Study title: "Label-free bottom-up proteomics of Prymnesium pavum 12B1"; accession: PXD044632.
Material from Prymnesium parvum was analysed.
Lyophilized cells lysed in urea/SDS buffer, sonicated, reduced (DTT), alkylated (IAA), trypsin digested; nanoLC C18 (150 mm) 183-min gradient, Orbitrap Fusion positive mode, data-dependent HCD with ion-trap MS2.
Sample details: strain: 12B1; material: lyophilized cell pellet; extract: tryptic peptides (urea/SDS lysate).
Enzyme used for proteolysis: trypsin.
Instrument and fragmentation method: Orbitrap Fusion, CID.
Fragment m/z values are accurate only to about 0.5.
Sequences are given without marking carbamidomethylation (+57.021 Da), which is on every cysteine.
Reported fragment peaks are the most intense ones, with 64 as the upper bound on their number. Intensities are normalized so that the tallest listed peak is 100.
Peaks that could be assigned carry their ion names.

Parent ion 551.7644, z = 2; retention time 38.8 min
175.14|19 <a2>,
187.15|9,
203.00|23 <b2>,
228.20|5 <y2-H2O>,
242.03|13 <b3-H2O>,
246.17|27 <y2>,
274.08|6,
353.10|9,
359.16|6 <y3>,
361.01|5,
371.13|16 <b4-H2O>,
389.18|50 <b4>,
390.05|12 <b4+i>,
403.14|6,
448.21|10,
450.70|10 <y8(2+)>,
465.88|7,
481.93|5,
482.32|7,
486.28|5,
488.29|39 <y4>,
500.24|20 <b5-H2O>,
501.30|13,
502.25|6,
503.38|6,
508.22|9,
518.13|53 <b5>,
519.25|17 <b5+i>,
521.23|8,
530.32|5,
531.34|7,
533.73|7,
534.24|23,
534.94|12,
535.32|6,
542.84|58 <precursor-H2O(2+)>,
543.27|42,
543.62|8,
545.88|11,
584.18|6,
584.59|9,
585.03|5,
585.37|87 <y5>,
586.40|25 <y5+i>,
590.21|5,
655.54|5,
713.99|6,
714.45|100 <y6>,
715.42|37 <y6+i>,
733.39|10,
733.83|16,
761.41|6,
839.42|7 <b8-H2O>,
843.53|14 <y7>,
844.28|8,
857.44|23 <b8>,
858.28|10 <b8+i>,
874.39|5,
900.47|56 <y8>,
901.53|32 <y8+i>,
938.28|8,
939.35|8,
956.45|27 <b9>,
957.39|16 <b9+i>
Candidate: DSGEEPEIVK
Chance of being right: 0.99
Modifications: none; Calculated mass: 1101.5190 Da; Mass error: -4.3 ppm; Share of listed intensity explained: 71%; Bond coverage: 8 of 9; From protein: EF-hand domain-containing protein (AB1Y20_007159, A0AB34ITZ8); Position in protein: 322-331; Taxon: Prymnesium parvum; Observed mass: 1101.514 Da